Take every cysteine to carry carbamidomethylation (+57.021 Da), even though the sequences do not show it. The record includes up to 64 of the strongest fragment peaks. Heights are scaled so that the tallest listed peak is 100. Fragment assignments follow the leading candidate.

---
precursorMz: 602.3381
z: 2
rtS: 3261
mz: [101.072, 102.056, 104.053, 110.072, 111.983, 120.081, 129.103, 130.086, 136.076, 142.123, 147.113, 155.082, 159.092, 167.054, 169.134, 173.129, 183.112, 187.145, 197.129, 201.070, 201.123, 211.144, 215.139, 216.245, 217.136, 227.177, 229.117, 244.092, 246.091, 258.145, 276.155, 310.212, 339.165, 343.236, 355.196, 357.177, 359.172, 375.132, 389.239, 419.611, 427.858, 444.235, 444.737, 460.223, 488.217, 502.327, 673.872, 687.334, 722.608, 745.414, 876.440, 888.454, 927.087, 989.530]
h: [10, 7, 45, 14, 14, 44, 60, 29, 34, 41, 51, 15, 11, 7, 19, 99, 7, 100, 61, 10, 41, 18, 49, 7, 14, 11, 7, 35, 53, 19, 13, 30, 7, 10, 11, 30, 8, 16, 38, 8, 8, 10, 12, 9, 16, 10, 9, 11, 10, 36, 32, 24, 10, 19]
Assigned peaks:
ion	m/z
y(1)	147.113
y(2)	276.155
y(3)	389.239
y(4)	502.327
y(6)	745.414
y(7)	876.440
y(8)	989.530
b(2)	215.139
y(1)-H2O	129.103
y(1)-NH3	130.086
y(2)-H2O	258.145
b(2)-H2O	197.129
b(3)-H2O	310.212
a(2)	187.145
internal-LL	227.177
internal-NE	244.092
internal-MN	246.091
internal-NEL-H2O	339.165
internal-NEL	357.177
internal-LMN	359.172
internal-MNE	375.132
internal-TLMN	460.223
internal-LMNE	488.217
imm E	102.056
imm M	104.053
Interpretation: ITLMNELLEK [99%]
PTMs: none
Elemental formula: C53H94N12O17S
Precursor error: +3.0 ppm
Matched intensity: 60%
Source protein: Segregation and condensation protein A (scpA, S6A2C7)
Residues: 184-193
Precursor neutral mass: 1202.662 Da
Residues whose order the peaks leave open: I1-T2, N5-E6

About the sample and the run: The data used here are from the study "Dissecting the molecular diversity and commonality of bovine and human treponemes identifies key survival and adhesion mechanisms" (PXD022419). Sample details: organism: Treponema pedis; material: cell pellet. Digestion enzyme: trypsin. The data come from Q Exactive.